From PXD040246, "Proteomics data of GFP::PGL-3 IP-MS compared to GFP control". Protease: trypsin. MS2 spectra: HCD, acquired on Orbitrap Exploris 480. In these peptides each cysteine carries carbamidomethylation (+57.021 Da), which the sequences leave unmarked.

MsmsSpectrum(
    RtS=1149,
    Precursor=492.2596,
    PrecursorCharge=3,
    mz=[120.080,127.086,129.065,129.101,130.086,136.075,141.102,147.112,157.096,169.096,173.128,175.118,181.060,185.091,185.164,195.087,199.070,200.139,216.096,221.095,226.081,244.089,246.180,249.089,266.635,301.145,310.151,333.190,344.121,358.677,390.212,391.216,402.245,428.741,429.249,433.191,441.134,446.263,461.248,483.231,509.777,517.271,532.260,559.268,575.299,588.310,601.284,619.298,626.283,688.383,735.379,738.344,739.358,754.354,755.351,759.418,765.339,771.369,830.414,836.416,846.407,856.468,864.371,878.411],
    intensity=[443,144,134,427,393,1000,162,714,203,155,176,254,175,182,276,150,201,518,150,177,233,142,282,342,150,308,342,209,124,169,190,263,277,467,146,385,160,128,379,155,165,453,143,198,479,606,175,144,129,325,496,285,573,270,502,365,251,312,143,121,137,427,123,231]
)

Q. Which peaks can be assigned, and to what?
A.
- 147.112: y1
- 446.263: y4
- 575.299: y5
- 688.383: y6
- 759.418: y7
- 856.468: y8
- 428.741: y8++
- 195.087: b2
- 433.191: b4
- 532.260: b5
- 266.635: b5++
- 619.298: b6
- 310.151: b6++
- 358.677: b7++
- 129.101: y1-H2O
- 130.086: y1-NH3
- 601.284: b6-H2O
- 301.145: b6-H2O++

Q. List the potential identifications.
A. GHTHVSPALEEGLK - 99%

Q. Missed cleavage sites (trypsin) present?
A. No.

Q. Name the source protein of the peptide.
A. non-specific serine/threonine protein kinase (CELE_E02H4.6, G5EFL7), residues 189 to 202.